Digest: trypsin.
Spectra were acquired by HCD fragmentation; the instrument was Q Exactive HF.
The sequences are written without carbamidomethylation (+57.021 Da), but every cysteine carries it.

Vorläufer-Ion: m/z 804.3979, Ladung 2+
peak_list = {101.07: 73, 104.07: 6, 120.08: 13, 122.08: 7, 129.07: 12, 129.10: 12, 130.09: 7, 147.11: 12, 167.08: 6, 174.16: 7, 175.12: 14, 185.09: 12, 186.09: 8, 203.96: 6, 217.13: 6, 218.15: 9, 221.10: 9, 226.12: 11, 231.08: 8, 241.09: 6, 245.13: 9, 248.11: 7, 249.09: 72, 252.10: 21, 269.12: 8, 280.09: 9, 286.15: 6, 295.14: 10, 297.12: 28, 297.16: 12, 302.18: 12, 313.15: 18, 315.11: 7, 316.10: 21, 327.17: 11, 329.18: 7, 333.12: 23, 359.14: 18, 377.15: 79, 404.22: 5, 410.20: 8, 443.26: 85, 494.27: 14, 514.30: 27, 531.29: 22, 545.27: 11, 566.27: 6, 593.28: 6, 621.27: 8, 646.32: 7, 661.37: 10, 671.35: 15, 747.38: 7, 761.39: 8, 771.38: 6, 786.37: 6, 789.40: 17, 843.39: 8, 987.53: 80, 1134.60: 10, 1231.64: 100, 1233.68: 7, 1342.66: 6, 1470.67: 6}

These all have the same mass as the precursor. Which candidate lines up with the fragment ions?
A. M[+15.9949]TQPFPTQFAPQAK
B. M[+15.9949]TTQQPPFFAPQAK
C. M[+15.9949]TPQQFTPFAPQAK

M[+15.9949]TQPFPTQFAPQAK, choice A. Compare the matched b and y ions: 12 for A, 6 for B and 7 for C.

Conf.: high, 99%
Peak labels: y1 (147.11) | y2 (218.15) | y4 (443.26) | y5 (514.30) | y6 (661.37) | y9 (987.53) | y9^2+ (494.27) | y10 (1134.60) | y11 (1231.64) | b2 (249.09) | b3 (377.15) | b5 (621.27) | y1-H2O (129.10) | y1-NH3 (130.09) | y3-NH3 (329.18) | y12-H2O^2+ (671.35) | b2-CH4SO (185.09) | b2-H2O (231.08) | b3-CH4SO (313.15) | b3-H2O (359.14) | b4-CH4SO (410.20) | a2 (221.10) | a5 (593.28) | int(PF-CO) (217.13) | int(QP) (226.12) | int(PF) (245.13) | int(APQ) (297.16) | int(TQP) (327.17) | int(PTQFA) (545.27) | Imm-Q (101.07) | Imm-F (120.08)